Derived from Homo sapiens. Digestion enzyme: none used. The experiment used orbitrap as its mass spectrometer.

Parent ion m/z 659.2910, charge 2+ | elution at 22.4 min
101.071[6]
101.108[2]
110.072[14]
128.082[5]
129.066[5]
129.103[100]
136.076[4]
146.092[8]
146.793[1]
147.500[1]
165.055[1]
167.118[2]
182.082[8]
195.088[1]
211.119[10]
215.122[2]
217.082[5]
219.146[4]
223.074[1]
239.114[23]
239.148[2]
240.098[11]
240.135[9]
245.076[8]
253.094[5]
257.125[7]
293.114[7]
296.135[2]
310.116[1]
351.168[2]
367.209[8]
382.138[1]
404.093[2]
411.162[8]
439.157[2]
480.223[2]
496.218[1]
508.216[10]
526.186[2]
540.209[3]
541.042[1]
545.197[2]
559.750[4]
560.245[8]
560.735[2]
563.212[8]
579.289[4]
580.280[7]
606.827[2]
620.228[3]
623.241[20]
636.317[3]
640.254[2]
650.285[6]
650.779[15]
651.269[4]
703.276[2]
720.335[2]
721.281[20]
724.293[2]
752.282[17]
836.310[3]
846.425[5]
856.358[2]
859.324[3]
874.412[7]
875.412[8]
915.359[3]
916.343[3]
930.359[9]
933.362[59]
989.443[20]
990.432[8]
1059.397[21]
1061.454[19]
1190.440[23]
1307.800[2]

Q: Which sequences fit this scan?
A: QQKPDTGHDEY, 99%

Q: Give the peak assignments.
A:
933.362  y8
239.114  b2-H2O
623.241  internal PDTGHD
989.443  b9-H2O
721.281  y6
1061.454  y9
650.779  prec-NH3^2
110.072  immonium H
240.098  b2-NH3
508.216  internal PDTGH
367.209  b3-H2O
990.432  b9-NH3
245.076  internal DE
560.245  b10-NH3^2
411.162  internal DTGH
182.082  y1
563.212  y4
875.412  b8-NH3
874.412  b8-H2O
293.114  y2-H2O
580.280  b5-NH3
257.125  b2
650.285  prec-H2O^2
101.071  a1
217.082  internal DT
253.094  internal HD
559.750  b10-H2O^2
136.076  immonium Y
579.289  b5-H2O
620.228  y5
836.310  y7
915.359  y8-H2O
101.108  immonium K
439.157  internal GHDE
703.276  y6-H2O
545.197  y4-H2O
296.135  internal TGH
310.116  internal GHD
382.138  internal HDE
195.088  internal GH

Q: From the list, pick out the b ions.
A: b2.

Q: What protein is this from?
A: A disintegrin and metalloproteinase with thrombospondin motifs 2 (ADAMTS2, O95450), residues 349 to 359.

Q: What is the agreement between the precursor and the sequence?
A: Calculation gives m/z 659.2889, hence an error of +3.1 ppm.

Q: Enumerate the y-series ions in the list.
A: y1, y4, y5, y6, y7, y8 and y9.